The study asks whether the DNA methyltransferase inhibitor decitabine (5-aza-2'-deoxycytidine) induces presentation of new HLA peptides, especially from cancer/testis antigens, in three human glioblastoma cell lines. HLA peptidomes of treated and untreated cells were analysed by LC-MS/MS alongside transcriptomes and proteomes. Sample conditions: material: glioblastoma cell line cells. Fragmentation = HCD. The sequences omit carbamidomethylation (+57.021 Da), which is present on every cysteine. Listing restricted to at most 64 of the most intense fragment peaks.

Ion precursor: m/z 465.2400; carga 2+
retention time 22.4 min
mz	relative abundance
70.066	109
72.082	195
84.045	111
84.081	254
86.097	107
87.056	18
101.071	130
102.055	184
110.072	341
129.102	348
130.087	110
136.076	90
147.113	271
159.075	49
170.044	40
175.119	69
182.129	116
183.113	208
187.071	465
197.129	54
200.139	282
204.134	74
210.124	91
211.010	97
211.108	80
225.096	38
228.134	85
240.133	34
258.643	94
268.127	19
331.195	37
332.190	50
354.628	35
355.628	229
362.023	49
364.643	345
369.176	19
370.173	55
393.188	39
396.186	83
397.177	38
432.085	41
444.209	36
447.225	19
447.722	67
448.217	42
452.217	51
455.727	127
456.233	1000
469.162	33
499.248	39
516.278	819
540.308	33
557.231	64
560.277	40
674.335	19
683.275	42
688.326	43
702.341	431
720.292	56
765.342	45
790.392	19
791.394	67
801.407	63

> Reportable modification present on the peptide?
No, none to report.

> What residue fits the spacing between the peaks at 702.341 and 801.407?
Subtraction gives 99.066, which matches the residue mass of valine (V) (99.068).

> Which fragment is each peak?
456.233 = parent-H2O 2+, 516.278 = y5, 187.071 = GE internal, 702.341 = y7, 129.102 = y1-H2O, 200.139 = a2, 147.113 = y1, 84.081 = imm. K-NH3, 72.082 = imm. V, 102.055 = imm. E, 101.071 = a1, 84.045 = imm. E-H2O, 130.087 = y1-NH3, 70.066 = imm. P, 258.643 = y5 2+, 210.124 = b2-H2O, 228.134 = b2, 396.186 = b4-H2O, 211.108 = b2-NH3, 801.407 = y8, 370.173 = PSGQ internal, 332.190 = y3, 159.075 = GE-CO internal, 499.248 = y5-NH3, 268.127 = b3-NH3

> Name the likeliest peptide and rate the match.
QVGEPSGQK (almost certain, 99%)